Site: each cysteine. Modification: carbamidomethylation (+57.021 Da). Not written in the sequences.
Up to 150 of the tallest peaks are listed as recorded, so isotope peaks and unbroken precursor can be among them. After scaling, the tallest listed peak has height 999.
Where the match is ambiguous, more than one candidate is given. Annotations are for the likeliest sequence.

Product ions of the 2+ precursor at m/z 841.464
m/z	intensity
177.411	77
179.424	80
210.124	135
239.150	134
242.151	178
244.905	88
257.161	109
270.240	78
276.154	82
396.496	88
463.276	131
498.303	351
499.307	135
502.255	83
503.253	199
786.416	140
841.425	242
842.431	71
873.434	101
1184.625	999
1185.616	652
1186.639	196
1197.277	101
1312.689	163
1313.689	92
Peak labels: 786.42 -> y8 | 873.43 -> y9 | 1184.63 -> y12 | 1312.69 -> y13 | 242.15 -> b2 | 498.30 -> b4 | 257.16 -> int QK | 499.31 -> b4 13C | 1313.69 -> y13 13C
Putative IDs:
* LQKQPLTSPGSVSPSR, 90%
PTMs: none | Intensity explained: 48% | Bond coverage: 5 of 15 | Measured neutral mass: 1680.913 Da | Stretches of unproven order: L1-Q2, P5-T7, P9-R16

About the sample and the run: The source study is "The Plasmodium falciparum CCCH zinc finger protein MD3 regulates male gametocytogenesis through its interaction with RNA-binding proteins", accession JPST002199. Conditions of this sample: organism: Plasmodium falciparum. Peptides were generated by digestion with trypsin. Fragmentation method: HCD.